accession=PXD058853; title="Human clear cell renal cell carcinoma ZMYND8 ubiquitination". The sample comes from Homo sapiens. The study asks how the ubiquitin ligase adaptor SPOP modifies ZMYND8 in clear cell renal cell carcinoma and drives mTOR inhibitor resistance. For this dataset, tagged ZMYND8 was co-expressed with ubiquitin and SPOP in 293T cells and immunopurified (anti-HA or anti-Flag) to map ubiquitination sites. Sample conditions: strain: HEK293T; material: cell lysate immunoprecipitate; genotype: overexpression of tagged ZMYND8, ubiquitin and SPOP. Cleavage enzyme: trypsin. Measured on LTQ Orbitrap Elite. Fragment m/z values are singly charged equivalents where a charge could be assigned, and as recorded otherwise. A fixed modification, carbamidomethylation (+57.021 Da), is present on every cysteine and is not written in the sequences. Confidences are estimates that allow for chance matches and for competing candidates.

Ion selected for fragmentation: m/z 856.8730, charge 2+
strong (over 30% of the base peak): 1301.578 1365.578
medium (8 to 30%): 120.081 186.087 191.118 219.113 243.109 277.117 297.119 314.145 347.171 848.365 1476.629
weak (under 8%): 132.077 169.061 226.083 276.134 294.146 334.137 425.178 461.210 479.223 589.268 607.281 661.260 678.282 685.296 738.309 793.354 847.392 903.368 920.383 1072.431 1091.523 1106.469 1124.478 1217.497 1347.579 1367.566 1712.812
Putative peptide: NQSQGYNQWQQGQF, 90%
Molecular formula: C74H101N23O25
Calculated mass: 1711.7339 Da
Mass error: -1.4 ppm
Matched intensity: 34%
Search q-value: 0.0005
From protein: Heterogeneous nuclear ribonucleoprotein U (HNRNPU, Q00839)
Organism: Homo sapiens
Measured neutral mass: 1711.731 Da
Peptide ends: one end was not made by the enzyme
Stretches of unproven order: N1-Q2, S3-Y6, N7-Q8, Q11-G12, Q13-F14
Marked peaks: 314.145 is QQG internal, 243.109 is b2, 120.081 is immonium F, 277.117 is y2-NH3, 848.365 is precursor-NH3^2, 461.210 is y4-H2O, 678.282 is b6, 479.223 is y4, 903.368 is b8-NH3, 334.137 is y3-NH3, 1106.469 is b9, 920.383 is b8, 276.134 is y2-H2O, 226.083 is b2-NH3, 607.281 is y5, 793.354 is y6, 294.146 is y2, 1217.497 is b10-NH3, 661.260 is b6-NH3